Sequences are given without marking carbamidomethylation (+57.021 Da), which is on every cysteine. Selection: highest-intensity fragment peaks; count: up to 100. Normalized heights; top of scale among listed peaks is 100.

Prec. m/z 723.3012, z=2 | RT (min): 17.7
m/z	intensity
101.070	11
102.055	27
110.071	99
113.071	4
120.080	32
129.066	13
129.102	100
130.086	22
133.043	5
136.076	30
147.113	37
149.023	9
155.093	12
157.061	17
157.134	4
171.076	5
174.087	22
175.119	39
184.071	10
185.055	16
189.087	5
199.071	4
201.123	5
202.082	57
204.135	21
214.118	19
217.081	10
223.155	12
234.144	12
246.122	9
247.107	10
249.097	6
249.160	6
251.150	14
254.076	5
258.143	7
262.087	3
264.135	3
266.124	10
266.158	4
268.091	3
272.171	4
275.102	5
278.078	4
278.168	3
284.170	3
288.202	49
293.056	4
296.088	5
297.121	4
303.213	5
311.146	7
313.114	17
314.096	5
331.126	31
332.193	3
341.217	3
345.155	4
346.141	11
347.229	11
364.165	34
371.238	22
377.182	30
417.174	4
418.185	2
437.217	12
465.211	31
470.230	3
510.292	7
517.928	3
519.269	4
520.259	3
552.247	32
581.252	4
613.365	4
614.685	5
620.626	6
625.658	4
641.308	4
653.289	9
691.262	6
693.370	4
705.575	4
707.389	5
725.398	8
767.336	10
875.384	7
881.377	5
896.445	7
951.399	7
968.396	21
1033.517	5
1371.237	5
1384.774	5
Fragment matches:
102.055 E immonium
120.080 F immonium
129.102 y1-H2O
130.086 y1-NH3
133.043 C(cam) immonium
147.113 y1
174.087 a2
184.071 b2-H2O
185.055 b2-NH3
202.082 b2
204.135 y2
313.114 b3-H2O
314.096 b3-NH3
331.126 b3
364.165 y3
417.174 int SNNT
465.211 y4
552.247 y5
653.289 y6
767.336 y7
881.377 y8
951.399 y9-NH3
968.396 y9
Rank 1: NSEFSNNTSTCGK
Match confidence: 0.99
Next best: none in contention
Modified residues: only the fixed ones; Chemical formula: C56H88N18O25S; From protein: dihydropyrimidinase (A0A3Q0KI64); Protein's organism: Schistosoma mansoni; Order not fixed by the main ion series: N1-S2

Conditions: Material from Schistosoma mansoni was analysed. Sample details: material: male posterior third (back end); time: adult, 45 days after mouse infection; sex: male. The digesting enzyme was trypsin.